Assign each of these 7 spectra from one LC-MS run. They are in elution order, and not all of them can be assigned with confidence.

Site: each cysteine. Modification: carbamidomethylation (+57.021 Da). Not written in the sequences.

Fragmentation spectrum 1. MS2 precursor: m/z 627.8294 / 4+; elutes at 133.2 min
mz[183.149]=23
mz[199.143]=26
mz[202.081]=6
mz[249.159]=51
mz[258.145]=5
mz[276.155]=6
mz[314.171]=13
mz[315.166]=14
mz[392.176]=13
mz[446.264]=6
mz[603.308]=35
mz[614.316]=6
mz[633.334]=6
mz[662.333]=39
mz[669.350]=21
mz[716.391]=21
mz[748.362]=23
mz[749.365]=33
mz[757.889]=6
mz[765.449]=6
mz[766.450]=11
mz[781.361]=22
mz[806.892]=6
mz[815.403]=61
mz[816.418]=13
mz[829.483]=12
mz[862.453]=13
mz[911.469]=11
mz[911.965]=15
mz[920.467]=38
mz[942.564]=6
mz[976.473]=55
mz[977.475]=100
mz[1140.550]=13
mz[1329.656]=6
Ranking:
  VVDALGNPIDGKGPLGNTQTDAVEK	90%
Identified fragments:
m/z 199.14: b2
m/z 258.15: y2-H2O
m/z 276.16: y2
m/z 314.17: b3
m/z 446.26: y4
m/z 662.33: y6
m/z 669.35: b7
m/z 757.89: y15²⁺
m/z 806.89: y16-NH3²⁺
m/z 815.40: y16²⁺
m/z 862.45: b9-NH3
m/z 911.47: y18-H2O²⁺
m/z 911.97: y18-NH3²⁺
m/z 920.47: y18²⁺
m/z 1329.66: y13

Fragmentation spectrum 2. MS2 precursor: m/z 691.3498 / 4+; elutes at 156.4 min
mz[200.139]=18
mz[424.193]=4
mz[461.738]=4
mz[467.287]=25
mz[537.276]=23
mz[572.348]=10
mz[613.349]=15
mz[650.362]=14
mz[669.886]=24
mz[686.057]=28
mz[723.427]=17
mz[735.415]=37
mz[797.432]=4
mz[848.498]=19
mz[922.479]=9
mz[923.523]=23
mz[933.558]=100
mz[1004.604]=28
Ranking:
  ASHQIISNASCTTNCLAPIAQVLHR	90%
Identified fragments:
m/z 424.19: b4
m/z 461.74: b9²⁺
m/z 467.29: y8²⁺
m/z 537.28: b5
m/z 650.36: b6
m/z 723.43: y6
m/z 797.43: y14²⁺
m/z 922.48: b9
m/z 933.56: y8
m/z 1004.60: y9

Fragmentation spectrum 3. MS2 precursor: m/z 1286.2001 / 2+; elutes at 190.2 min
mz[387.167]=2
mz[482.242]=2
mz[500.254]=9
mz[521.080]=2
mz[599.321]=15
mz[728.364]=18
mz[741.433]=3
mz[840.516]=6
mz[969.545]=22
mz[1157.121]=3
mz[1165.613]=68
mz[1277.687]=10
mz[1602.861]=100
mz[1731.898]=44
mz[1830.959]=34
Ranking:
  LKPGMTIVEPTSGNTGIGLAFVAAAR	45%
  LKPGMTLVEPTSGNTGIGLAFVAAAR	15%
The I/L forms fit the peaks equally well.
Identified fragments (top candidate):
m/z 387.17: int PGMT
m/z 500.25: int PGMTI
m/z 599.32: int PGMTIV
m/z 741.43: b7
m/z 969.55: b9
m/z 1165.61: y24²⁺
m/z 1277.69: p-NH3²⁺
m/z 1602.86: y17
m/z 1731.90: y18
m/z 1830.96: y19

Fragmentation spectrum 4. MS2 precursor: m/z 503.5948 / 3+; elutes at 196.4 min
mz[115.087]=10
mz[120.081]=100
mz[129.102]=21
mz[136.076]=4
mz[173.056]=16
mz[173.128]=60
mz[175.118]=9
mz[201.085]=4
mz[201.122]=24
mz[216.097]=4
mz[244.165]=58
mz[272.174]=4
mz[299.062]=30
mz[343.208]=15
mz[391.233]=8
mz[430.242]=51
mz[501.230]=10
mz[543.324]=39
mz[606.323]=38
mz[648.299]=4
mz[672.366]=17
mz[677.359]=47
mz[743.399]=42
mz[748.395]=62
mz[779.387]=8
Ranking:
  DGASGLFLAASQFPK	99%
Identified fragments:
m/z 120.08: immonium F
m/z 129.10: y1-H2O
m/z 173.06: b2
m/z 216.10: a3
m/z 244.17: y2
m/z 391.23: y3
m/z 501.23: b6
m/z 606.32: y5
m/z 648.30: b7
m/z 677.36: y6
m/z 748.40: y7

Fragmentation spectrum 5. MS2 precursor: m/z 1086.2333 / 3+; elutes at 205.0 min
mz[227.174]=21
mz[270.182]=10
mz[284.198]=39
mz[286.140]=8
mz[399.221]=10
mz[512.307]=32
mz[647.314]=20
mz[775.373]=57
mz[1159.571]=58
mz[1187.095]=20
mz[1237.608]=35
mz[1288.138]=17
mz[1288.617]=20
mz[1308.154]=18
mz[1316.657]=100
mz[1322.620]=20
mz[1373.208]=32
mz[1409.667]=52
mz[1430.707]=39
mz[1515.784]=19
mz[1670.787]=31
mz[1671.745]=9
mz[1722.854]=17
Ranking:
  IIGIDLGTTNSCVSILENGNVKVIENAEGAR	90%
Identified fragments:
m/z 227.17: b2
m/z 284.20: b3
m/z 286.14: int GID
m/z 399.22: int IGID
m/z 512.31: b5
m/z 1187.10: y22²⁺
m/z 1237.61: y23²⁺
m/z 1288.14: y24²⁺
m/z 1308.15: y25-NH3²⁺
m/z 1316.66: y25²⁺
m/z 1373.21: y26²⁺
m/z 1430.71: y27²⁺
m/z 1515.78: y29²⁺

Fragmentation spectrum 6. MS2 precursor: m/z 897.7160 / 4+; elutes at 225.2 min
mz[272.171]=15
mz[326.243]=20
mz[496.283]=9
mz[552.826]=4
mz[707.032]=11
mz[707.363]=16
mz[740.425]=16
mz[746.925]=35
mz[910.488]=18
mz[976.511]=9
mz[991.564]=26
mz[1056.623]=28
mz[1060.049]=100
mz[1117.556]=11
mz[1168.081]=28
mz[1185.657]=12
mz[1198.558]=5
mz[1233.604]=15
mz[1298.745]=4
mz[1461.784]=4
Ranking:
  VILVNSNPATIMTDPAMADATYIEPIKWQSVAK	90%
Identified fragments:
m/z 326.24: b3
m/z 707.03: y19³⁺
m/z 707.36: y19³⁺ 13C
m/z 740.43: b7
m/z 910.49: y16²⁺
m/z 991.56: b10-H2O
m/z 1056.62: y9
m/z 1060.05: y19²⁺
m/z 1117.56: y20²⁺
m/z 1168.08: y21²⁺
m/z 1185.66: y10
m/z 1233.60: y22²⁺
m/z 1298.75: y11

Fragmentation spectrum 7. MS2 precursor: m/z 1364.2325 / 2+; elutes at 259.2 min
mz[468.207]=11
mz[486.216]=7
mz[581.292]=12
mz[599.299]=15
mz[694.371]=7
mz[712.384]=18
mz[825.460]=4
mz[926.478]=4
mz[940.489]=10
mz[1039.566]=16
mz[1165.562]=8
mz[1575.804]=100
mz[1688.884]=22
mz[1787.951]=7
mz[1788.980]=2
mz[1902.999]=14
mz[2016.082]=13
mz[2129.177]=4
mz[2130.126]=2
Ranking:
  EGGELLLLDVIPLSLGLETMGGLMEK	90%
Identified fragments:
m/z 468.21: b5-H2O
m/z 486.22: b5
m/z 581.29: b6-H2O
m/z 599.30: b6
m/z 694.37: b7-H2O
m/z 712.38: b7
m/z 825.46: b8
m/z 940.49: b9
m/z 1039.57: b10
m/z 1165.56: y11
m/z 1575.80: y15
m/z 1688.88: y16
m/z 1787.95: y17
m/z 1903.00: y18
m/z 2016.08: y19
m/z 2129.18: y20

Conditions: The sample was sourced from Pseudomonas putida KT2440. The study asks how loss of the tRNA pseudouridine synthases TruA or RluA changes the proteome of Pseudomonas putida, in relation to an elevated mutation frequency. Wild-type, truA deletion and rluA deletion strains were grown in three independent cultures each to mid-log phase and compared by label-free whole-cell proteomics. Sample conditions: strain: PaW85 (KT2440 isogenic); material: whole cells; genotype: wild type; medium: M9 glucose + casamino acids; time: mid-log phase. Peptides were produced with trypsin as the protease. Data acquired on LTQ Orbitrap XL.